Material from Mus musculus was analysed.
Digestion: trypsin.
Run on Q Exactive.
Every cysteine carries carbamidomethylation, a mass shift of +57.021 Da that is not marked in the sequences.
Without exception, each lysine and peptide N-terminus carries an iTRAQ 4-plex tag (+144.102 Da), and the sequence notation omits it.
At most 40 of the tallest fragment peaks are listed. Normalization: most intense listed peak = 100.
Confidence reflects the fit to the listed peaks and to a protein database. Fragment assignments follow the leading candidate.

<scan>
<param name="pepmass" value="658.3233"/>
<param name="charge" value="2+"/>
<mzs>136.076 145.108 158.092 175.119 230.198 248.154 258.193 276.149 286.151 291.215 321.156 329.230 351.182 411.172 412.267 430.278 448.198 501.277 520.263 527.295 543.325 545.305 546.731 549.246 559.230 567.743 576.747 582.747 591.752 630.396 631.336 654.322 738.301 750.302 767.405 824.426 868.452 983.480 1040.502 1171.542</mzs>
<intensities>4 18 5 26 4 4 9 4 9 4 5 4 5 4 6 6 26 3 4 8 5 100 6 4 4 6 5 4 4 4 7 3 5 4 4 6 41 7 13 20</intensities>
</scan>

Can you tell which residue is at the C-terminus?
Arginine, written R.

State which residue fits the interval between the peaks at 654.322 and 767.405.
The peaks are 113.083 apart, matching leucine or isoleucine (L/I) with residue mass 113.084.

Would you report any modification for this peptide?
Yes, the peptide carries deamidation on N3.

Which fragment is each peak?
mz,ion
136.076,imm(Y)
145.108,cleaved tag
158.092,y(1)-NH3
175.119,y(1)
248.154,a(1)
276.149,b(1)
321.156,y(2)-NH3
448.198,b(3)
549.246,b(4)
654.322,y(5)
767.405,y(6)
868.452,y(7)
983.480,y(8)
1040.502,y(9)

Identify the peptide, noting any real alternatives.
1) MGN[+0.9840]TLTSQYR, probability 0.99

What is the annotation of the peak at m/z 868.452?
What appears at m/z 868.452 is y(7), namely the last 7 residues (TLTSQYR), charge 1+.

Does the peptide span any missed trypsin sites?
No, none.